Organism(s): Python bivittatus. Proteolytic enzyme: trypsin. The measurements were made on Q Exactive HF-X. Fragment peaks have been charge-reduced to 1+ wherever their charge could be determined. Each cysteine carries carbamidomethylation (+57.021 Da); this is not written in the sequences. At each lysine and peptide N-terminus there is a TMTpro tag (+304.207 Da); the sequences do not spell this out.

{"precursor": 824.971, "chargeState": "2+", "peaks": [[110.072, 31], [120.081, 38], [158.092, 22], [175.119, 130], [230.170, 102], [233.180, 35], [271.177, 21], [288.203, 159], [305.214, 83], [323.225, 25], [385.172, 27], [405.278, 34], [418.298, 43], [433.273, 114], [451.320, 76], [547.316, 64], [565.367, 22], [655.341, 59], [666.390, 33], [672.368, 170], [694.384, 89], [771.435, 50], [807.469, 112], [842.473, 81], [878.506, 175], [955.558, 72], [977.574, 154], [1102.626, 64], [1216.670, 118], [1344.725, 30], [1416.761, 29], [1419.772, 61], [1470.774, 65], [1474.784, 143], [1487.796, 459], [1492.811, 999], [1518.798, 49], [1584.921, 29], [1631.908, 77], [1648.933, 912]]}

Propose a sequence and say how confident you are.
QNFLAVPASELR
Confidence: secure, 99%

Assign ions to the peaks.
120.081	immonium F
158.092	y1-NH3+
175.119	y1+
271.177	y2-NH3+
288.203	y2+
305.214	tag ion
385.172	PASE internal
405.278	a1+
433.273	b1+
547.316	b2+
655.341	y6-NH3+
666.390	a3+
672.368	y6+
694.384	b3+
771.435	y7+
807.469	b4+
842.473	y8+
878.506	b5+
955.558	y9+
977.574	b6+
1102.626	y10+
1216.670	y11+
1648.933	prec+

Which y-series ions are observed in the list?
y1, y2, y6, y7, y8, y9, y10 and y11.

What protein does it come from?
PGC-1 and ERR-induced regulator in muscle protein 1 (PERM1, A0A9F2R8S9), residues 532 to 543.

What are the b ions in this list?
b1, b2, b3, b4, b5 and b6.

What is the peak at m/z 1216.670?
Peak m/z 1216.670 -> y11+: the last 11 residues (NFLAVPASELR), charge 1+.